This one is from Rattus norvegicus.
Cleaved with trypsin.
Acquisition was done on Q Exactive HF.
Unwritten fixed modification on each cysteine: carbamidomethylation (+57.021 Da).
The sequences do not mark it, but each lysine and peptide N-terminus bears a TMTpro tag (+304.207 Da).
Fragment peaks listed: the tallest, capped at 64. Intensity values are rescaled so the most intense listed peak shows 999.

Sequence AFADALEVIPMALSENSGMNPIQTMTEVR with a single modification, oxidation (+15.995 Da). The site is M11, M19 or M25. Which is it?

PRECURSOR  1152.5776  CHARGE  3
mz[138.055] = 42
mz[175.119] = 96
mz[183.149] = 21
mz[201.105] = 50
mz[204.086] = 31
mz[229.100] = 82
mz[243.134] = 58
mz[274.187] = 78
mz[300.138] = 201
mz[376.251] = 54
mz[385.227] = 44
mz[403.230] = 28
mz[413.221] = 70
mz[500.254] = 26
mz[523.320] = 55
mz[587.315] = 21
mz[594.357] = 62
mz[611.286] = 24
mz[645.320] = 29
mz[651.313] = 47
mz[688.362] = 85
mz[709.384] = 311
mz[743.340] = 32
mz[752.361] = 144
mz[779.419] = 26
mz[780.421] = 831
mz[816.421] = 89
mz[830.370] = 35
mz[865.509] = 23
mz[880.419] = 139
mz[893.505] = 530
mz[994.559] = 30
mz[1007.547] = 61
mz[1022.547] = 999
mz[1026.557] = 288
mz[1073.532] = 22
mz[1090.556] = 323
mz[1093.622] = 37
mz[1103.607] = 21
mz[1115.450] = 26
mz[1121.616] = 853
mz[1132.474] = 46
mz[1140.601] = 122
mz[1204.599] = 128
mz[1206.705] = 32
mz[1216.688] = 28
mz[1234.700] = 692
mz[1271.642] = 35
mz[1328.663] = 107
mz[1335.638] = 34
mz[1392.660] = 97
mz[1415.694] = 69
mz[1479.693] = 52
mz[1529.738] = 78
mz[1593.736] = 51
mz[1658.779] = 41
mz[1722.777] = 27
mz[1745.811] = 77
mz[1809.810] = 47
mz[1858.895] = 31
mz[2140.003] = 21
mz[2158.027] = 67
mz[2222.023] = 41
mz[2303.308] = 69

The site that agrees with y6 at 752.361, y7 at 880.419 and y9 at 1090.556 is M25 and not M19. y6 at 752.361, y7 at 880.419 and y9 at 1090.556 can be matched with the modification on M25, but not with it on M11. So it is M25: AFADALEVIPMALSENSGMNPIQTM[Oxidation]TEVR.

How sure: high, 99%
Fragment annotation:
ion	m/z
y1 +R	175.119
y2 +V	274.187
y3 +E	403.230
y5 +M[Oxidation]T	651.313
y6 +T	752.361
y7 +Q	880.419
y9 +PI	1090.556
y10 +N	1204.599
y11 +M	1335.638
y12 +G	1392.660
y13 +S	1479.693
y14 +N	1593.736
y15 +E	1722.777
y16 +S	1809.810
y20	2222.023
b1 +A	376.251
b2 +F	523.320
b3 +A	594.357
b4 +D	709.384
b5 +A	780.421
b6 +L	893.505
b7 +E	1022.547
b8 +V	1121.616
b9 +I	1234.700
y5-CH4SO	587.315
y6-CH4SO	688.362
y7-CH4SO	816.421
y9-CH4SO	1026.557
y9-NH3	1073.532
y10-CH4SO	1140.601
y11-CH4SO	1271.642
y12-CH4SO	1328.663
y13-CH4SO	1415.694
y14-CH4SO	1529.738
y15-CH4SO	1658.779
y16-CH4SO	1745.811
y17-CH4SO	1858.895
y20-CH4SO	2158.027
b8-H2O	1103.607
b9-H2O	1216.688
a6	865.509
a7	994.559
a8	1093.622
a9	1206.705
int PM-CO	201.105
int PM	229.100
int LE	243.134
int PMA	300.138
int IPMA	413.221
int PMALS	500.254